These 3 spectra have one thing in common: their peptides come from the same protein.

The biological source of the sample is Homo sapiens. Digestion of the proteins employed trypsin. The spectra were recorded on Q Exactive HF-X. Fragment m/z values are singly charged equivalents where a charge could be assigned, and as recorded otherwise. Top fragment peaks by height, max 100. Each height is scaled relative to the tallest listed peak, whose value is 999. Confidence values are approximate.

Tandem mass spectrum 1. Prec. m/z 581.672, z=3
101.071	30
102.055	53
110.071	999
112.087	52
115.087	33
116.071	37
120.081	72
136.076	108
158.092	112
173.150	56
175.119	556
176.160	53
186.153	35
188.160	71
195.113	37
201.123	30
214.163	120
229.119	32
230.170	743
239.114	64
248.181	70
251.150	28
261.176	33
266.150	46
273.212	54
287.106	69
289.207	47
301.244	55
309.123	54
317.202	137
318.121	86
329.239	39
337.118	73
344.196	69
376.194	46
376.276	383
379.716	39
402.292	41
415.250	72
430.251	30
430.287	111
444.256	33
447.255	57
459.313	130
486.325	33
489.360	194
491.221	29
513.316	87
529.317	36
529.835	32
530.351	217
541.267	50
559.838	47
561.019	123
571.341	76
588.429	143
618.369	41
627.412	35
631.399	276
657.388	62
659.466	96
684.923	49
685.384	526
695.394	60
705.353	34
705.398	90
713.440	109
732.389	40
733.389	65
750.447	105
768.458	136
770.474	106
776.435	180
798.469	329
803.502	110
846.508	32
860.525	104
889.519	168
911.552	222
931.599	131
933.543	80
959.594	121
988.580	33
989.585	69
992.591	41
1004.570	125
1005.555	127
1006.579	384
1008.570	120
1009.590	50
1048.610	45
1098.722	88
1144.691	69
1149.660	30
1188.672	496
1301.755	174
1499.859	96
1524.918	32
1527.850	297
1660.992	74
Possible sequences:
* [TMT6plex]-ANVGNLLHTAM[Oxidation]K[TMT6plex], probability 0.99
Assigned peaks: {"110.07": "Imm-H", "230.17": "whole tag", "685.38": "b(5)", "376.28": "y(1)", "798.47": "b(6)", "631.40": "y(4)-CH4SO", "911.55": "b(7)", "530.35": "y(3)-CH4SO", "768.46": "y(5)-CH4SO", "459.31": "y(2)-CH4SO", "770.47": "a(6)", "571.34": "b(4)", "415.25": "b(2)", "657.39": "a(5)", "695.39": "y(4)", "273.21": "a(1)", "1048.61": "b(8)", "486.33": "a(3)", "1149.66": "b(9)"}

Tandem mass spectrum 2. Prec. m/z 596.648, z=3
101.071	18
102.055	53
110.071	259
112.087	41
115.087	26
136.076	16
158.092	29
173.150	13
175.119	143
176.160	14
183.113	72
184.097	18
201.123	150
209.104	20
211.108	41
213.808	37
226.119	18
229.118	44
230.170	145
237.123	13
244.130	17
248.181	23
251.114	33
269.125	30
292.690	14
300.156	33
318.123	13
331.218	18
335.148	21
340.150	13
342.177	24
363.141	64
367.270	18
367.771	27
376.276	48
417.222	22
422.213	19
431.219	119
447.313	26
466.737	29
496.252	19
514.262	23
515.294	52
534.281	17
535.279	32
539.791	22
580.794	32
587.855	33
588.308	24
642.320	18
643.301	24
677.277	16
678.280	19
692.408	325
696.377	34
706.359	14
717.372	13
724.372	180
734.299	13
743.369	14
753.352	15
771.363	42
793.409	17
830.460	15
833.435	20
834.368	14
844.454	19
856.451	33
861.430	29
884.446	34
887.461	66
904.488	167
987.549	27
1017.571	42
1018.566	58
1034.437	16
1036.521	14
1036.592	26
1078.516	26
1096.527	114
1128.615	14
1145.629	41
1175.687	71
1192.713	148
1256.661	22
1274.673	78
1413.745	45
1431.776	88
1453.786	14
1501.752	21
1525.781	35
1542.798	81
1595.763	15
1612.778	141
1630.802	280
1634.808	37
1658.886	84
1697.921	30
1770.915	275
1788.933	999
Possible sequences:
* EVEREQLPDK[TMT6plex]C[Carbamidomethyl]R, probability 0.99
Assigned peaks: {"692.41": "y(3)", "904.49": "y(5)", "201.12": "a(2)", "230.17": "whole tag", "175.12": "y(1)", "1096.53": "b(9)", "1658.89": "y(11)", "1542.80": "y(10)-NH3", "1274.67": "y(8)", "887.46": "y(5)-NH3", "102.06": "a(1)", "1413.75": "y(9)-NH3", "229.12": "b(2)", "1017.57": "y(6)", "771.36": "b(6)", "112.09": "Imm-R-NH3", "1145.63": "y(7)", "211.11": "b(2)-H2O", "884.45": "b(7)", "856.45": "a(7)", "158.09": "y(1)-NH3", "1078.52": "b(9)-H2O", "643.30": "b(5)", "514.26": "b(4)", "1256.66": "y(8)-H2O", "335.15": "y(2)", "496.25": "b(4)-H2O", "101.07": "Imm-Q", "753.35": "b(6)-H2O", "1453.79": "b(10)", "743.37": "a(6)", "318.12": "y(2)-NH3", "340.15": "b(3)-H2O"}

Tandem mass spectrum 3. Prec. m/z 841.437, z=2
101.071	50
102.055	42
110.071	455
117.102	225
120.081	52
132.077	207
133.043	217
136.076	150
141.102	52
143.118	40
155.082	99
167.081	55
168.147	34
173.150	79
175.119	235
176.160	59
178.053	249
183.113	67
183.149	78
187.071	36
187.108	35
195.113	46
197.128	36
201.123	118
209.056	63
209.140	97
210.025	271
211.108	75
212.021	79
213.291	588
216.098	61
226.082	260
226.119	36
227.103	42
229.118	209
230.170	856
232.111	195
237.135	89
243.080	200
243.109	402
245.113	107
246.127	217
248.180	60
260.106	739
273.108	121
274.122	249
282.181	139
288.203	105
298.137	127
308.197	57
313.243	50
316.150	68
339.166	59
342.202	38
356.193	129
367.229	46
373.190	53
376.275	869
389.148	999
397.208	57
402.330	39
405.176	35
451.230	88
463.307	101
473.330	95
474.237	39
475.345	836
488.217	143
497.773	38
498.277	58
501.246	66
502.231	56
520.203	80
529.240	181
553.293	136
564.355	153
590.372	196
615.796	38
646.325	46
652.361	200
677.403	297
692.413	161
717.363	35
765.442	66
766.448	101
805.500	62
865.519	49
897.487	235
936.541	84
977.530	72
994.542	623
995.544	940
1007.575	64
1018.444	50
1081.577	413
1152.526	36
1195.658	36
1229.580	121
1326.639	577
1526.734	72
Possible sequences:
* VC[Carbamidomethyl]LDLSPGYSDVK[TMT6plex], probability 0.99
Assigned peaks: {"389.15": "int(C[Carbamidomethyl]LD)", "376.28": "y(1)", "230.17": "whole tag", "475.35": "y(2)", "260.11": "b(2)", "994.54": "y(7)", "1081.58": "y(8)", "677.40": "y(4)", "897.49": "y(6)", "133.04": "Imm-C(cam)", "590.37": "y(3)", "232.11": "a(2)", "136.08": "Imm-Y", "488.22": "b(4)", "298.14": "int(DLS-H2O)", "520.20": "int(PGYSD)", "316.15": "int(DLS)", "502.23": "int(C[Carbamidomethyl]LDL)", "373.19": "b(3)", "497.77": "y(7) 2+", "342.20": "int(LDL)", "405.18": "int(SPGY)"}

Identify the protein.
Alpha-2-macroglobulin-like protein 1 (A2ML1, A8K2U0).

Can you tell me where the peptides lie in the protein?
VCLDLSPGYSDVK (39-51), EVEREQLPDKCR (269-280), ANVGNLLHTAMK (1077-1088).

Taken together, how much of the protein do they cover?
Coverage = 37/1454 residues = 3%.